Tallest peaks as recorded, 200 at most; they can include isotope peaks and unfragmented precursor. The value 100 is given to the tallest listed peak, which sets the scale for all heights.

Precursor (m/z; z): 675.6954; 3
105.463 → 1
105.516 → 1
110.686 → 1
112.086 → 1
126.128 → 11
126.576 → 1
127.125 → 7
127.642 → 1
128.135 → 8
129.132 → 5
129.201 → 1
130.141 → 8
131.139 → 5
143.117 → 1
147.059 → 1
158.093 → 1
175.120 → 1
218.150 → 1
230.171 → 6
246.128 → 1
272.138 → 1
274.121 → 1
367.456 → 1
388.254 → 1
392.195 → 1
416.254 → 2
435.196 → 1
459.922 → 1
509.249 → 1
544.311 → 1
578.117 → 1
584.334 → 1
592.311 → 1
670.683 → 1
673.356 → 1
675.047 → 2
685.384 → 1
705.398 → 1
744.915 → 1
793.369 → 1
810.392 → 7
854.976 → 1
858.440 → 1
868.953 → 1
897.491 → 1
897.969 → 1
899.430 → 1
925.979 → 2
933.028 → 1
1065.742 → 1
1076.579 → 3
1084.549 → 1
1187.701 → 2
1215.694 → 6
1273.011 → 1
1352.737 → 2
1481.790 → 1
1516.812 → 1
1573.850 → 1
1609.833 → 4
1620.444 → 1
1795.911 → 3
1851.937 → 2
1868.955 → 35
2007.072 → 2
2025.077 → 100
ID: [TMT6plex]-WGAEGQK[TMT6plex]PGFGYGGR
P(correct): 0.90
Calculated monoisotopic mass: 2024.0634 Da
Measured neutral mass: 2024.064 Da
Termini: one end was not made by the enzyme
Order not fixed by the main ion series: G2-A3, G5-Q6, P8-G9
Peak annotations:
175.120 y1 +R
509.249 y5
810.392 y8 +PGF
584.334 y9²⁺ +K[TMT6plex]
1352.737 y11 +GQ
1481.790 y12 +E
1609.833 y14 +GA
416.254 b1 +[TMT6plex]-W
544.311 b3 +GA
673.356 b4 +E
858.440 b6 +GQ
1215.694 b7 +K[TMT6plex]
685.384 b9²⁺ +PG
1516.812 b10 +F
1573.850 b11 +G
868.953 b12²⁺ +Y
897.491 b13²⁺ +G
925.979 b14²⁺ +G
158.093 y1-NH3
272.138 y3-NH3
435.196 y4-NH3
793.369 y8-NH3
388.254 a1
1187.701 a7
2025.077 parent
112.086 immonium R-NH3
230.171 whole tag
126.128 reporter
127.125 reporter
128.135 reporter
129.132 reporter
130.141 reporter
131.139 reporter

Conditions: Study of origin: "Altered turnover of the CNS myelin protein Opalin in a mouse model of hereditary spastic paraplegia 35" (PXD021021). Source organism: Mus musculus. Recorded for this sample: material: brain myelin; mixed conditions: wild type and FA2H knockout at 6, 13 and 17 months. The digestion used trypsin. Data were collected on LTQ Orbitrap Velos. Fragment peaks have been charge-reduced to 1+ wherever their charge could be determined.